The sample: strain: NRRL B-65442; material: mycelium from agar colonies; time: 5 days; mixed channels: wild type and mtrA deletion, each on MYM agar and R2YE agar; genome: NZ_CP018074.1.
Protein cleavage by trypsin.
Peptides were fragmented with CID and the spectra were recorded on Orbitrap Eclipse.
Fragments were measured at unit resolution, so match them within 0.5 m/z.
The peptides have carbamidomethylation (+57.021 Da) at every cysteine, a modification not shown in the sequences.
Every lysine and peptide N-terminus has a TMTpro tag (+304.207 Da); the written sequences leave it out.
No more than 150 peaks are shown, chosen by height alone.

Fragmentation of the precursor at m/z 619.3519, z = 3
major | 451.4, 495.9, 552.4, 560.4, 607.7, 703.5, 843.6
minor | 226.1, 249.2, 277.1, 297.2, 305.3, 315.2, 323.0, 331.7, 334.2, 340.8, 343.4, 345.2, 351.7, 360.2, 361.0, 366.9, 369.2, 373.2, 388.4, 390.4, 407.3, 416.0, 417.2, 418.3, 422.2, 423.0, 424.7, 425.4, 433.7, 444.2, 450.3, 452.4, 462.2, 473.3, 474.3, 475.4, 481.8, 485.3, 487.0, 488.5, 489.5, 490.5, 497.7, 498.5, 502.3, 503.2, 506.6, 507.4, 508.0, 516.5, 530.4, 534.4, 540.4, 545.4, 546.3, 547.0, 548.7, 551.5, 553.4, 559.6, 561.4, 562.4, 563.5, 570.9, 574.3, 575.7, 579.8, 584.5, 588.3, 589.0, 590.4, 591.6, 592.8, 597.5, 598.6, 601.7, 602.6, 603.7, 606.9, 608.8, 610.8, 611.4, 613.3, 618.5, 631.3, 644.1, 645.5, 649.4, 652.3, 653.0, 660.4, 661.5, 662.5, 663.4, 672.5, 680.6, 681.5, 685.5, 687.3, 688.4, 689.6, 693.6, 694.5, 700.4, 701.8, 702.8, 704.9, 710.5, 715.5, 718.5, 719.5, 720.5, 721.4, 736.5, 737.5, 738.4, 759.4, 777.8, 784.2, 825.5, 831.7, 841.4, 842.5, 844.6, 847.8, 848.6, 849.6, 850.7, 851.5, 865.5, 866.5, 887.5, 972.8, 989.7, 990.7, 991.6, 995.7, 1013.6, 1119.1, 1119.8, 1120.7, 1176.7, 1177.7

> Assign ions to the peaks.
451.4 y1 +K; 552.4 y2 +T; 680.6 y3 +Q; 340.8 y3^2; 737.5 y4 +G; 866.5 y5 +E; 433.7 y5^2; 507.4 y6^2 +F; 418.3 b1 +L; 489.5 b2 +A; 843.6 b5 +EPQ; 990.7 b6 +F; 495.9 b6^2; 1119.8 b7 +E; 560.4 b7^2; 1176.7 b8 +G; 589.0 b8^2; 653.0 b9^2 +Q; 703.5 b10^2 +T; 534.4 y2-18; 662.5 y3-18; 719.5 y4-18; 498.5 y6-18^2; 551.5 b7-18^2; 694.5 b10-18^2; 590.4 a3; 452.4 y1 isotope; 490.5 b2 isotope; 553.4 y2 isotope; 663.4 y3-18 isotope; 681.5 y3 isotope; 738.4 y4 isotope; 844.6 b5 isotope; 991.6 b6 isotope; 1120.7 b7 isotope; 1177.7 b8 isotope

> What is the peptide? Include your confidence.
1. LAEPQFEGQTK, probability 0.99